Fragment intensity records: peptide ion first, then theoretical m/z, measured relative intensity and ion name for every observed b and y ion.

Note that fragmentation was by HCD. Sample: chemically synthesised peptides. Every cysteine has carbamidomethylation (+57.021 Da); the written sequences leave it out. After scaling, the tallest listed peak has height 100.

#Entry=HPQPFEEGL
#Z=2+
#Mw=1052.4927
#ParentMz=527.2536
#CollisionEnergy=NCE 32
[132.102,91%] y1+
[189.123,100%] y2+
[235.119,39%] b2+
[304.153,6%] b5++
[318.166,5%] y3+
[363.178,44%] b3+
[368.674,4%] b6++
[433.196,3%] b7++
[447.209,2%] y4+
[460.230,10%] b4+
[594.277,2%] y5+
[607.299,37%] b5+
[691.330,7%] y6+
[736.341,64%] b6+
[819.388,9%] y7+
[865.384,41%] b7+
[922.405,42%] b8+

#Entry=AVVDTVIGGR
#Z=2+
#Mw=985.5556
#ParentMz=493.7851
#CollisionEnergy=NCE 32
[171.113,57%] b2+
[175.119,19%] y1+
[232.140,2%] y2+
[270.181,5%] b3+
[289.162,23%] y3+
[385.208,10%] b4+
[402.246,49%] y4+
[486.256,4%] b5+
[501.314,24%] y5+
[585.324,2%] b6+
[602.362,67%] y6+
[717.389,100%] y7+
[816.457,99%] y8+

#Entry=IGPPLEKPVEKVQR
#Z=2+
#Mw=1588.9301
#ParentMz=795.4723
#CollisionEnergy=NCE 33
[171.113,1%] b2+
[175.119,5%] y1+
[268.166,3%] b3+
[365.218,5%] b4+
[402.246,2%] y3+
[478.302,3%] b5+
[530.341,6%] y4+
[607.345,5%] b6+
[659.383,2%] y5+
[661.893,16%] y11++
[710.420,100%] y12++
[735.440,2%] b7+
[738.930,37%] y13++
[758.452,1%] y6+
[855.505,50%] y7+
[983.600,18%] y8+
[1112.642,12%] y9+
[1225.726,5%] y10+
[1322.779,27%] y11+
[1419.832,1%] y12+

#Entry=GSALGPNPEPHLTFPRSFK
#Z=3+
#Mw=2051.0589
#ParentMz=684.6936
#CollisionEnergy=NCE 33
[145.061,8%] b2+
[147.113,12%] y1+
[216.098,28%] b3+
[294.181,3%] y2+
[329.182,9%] b4+
[386.203,5%] b5+
[566.817,16%] y9++
[615.343,100%] y10++
[634.367,28%] y5+
[679.864,3%] y11++
[728.391,73%] y12++
[781.436,20%] y6+
[785.412,19%] y13++
[833.939,34%] y14++
[862.449,77%] y15++
[882.483,58%] y7+
[918.991,12%] y16++
[995.567,38%] y8+
[1132.626,11%] y9+
[1229.679,84%] y10+
[1455.774,19%] y12+

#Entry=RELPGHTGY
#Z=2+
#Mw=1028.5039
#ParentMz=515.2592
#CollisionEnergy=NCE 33
[182.081,22%] y1+
[239.103,15%] y2+
[286.151,8%] b2+
[340.150,12%] y3+
[345.688,78%] b6++
[396.212,58%] b7++
[399.235,23%] b3+
[424.722,42%] b8++
[477.209,5%] y4+
[496.288,4%] b4+
[534.231,2%] y5+
[553.309,100%] b5+
[631.283,8%] y6+
[690.368,36%] b6+

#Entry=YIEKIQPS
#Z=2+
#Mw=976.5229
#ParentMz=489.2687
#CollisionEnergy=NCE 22
[106.050,2%] y1+
[203.103,68%] y2+
[277.155,33%] b2+
[331.161,2%] y3+
[388.221,3%] b6++
[406.197,4%] b3+
[407.737,3%] y7++
[436.747,6%] b7++
[444.245,1%] y4+
[534.292,2%] b4+
[572.340,7%] y5+
[647.376,7%] b5+
[701.383,100%] y6+
[775.435,61%] b6+
[814.467,13%] y7+

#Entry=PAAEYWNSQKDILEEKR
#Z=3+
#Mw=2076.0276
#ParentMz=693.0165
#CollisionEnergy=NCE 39
[169.097,100%] b2+
[175.119,98%] y1+
[240.134,75%] b3+
[303.214,79%] y2+
[337.695,2%] y5++
[369.177,35%] b4+
[432.257,32%] y3+
[515.798,3%] y8++
[532.240,13%] b5+
[561.299,29%] y4+
[623.344,6%] y10++
[645.791,2%] b11++
[674.383,43%] y5+
[680.365,5%] y11++
[718.320,3%] b6+
[773.405,6%] y12++
[787.467,58%] y6+
[832.362,3%] b7+
[854.936,4%] y13++
[902.494,51%] y7+
[990.495,2%] y16++
[1030.589,27%] y8+
[1158.648,10%] y9+
[1245.680,20%] y10+
[1359.723,21%] y11+
[1545.802,6%] y12+
[1708.865,2%] y13+

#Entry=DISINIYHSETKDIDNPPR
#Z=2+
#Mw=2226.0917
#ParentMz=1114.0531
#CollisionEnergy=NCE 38
[175.119,9%] y1+
[229.118,23%] b2+
[272.172,5%] y2+
[316.150,25%] b3+
[369.224,32%] y3+
[429.234,4%] b4+
[483.267,100%] y4+
[543.277,13%] b5+
[598.294,6%] y5+
[636.315,1%] y11++
[656.361,9%] b6+
[704.844,10%] y12++
[711.378,26%] y6+
[786.376,4%] y13++
[826.405,11%] y7+
[899.940,2%] y15++
[954.500,6%] y8+
[956.484,7%] b8+
[1055.548,15%] y9+
[1056.540,4%] y18++
[1184.591,9%] y10+
[1271.623,28%] y11+
[1408.682,16%] y12+
[1571.745,9%] y13+

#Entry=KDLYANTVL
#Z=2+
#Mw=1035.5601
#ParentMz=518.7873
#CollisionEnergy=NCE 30
[132.102,56%] y1+
[231.170,17%] y2+
[244.129,5%] b2+
[296.160,3%] b5++
[332.218,1%] y3+
[353.182,8%] b6++
[357.213,9%] b3+
[403.706,35%] b7++
[520.277,15%] b4+
[591.314,26%] b5+
[705.357,35%] b6+
[806.404,100%] b7+
[905.473,25%] b8+